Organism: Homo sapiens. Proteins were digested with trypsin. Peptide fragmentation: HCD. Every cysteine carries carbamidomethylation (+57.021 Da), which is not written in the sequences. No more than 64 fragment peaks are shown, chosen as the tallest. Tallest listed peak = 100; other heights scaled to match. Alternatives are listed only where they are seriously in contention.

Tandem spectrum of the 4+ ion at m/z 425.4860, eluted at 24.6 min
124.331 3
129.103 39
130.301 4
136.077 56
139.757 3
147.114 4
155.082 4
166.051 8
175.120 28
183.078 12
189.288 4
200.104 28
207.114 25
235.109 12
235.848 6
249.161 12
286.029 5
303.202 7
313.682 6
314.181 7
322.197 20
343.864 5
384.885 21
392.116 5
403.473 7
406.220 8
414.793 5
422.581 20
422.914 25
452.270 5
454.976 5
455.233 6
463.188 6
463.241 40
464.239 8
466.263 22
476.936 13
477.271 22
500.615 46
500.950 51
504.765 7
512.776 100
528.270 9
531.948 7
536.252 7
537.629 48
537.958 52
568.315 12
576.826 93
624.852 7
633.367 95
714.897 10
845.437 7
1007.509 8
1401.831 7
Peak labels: 175.120 = y(1) +R, 313.682 = y(5) 2+, 406.220 = y(7) 2+ +AN, 463.241 = y(8) 2+ +N, 512.776 = y(9) 2+ +V, 576.826 = y(10) 2+ +K, 384.885 = y(10) 3+, 633.367 = y(11) 2+ +L, 422.581 = y(11) 3+, 714.897 = y(12) 2+ +Y, 476.936 = y(12) 3+, 500.615 = y(13) 3+ +A, 200.104 = b(2) +AQ, 1007.509 = y(9)-NH3, 568.315 = y(10)-NH3 2+, 624.852 = y(11)-NH3 2+, 183.078 = b(2)-NH3, 207.114 = AY-CO internal, 235.109 = AY internal, 136.077 = imm. Y, 422.914 = y(11) 3+ M+1, 477.271 = y(12) 3+ M+1, 500.950 = y(13) 3+ M+1
Possible sequences: {"AQAYLKVNANSHARR": "near certain, 99%"}
Modifications: none
Error: +4.4 ppm
Intensity explained: 68%
Bonds covered: 9 of 14
Protein match: V-set and transmembrane domain-containing protein 2A (VSTM2A, Q8TAG5)
Protein positions: 142-156
Observed mass: 1697.915 Da
Order taken from the database: A1-Q2, A9-N10, S11-R14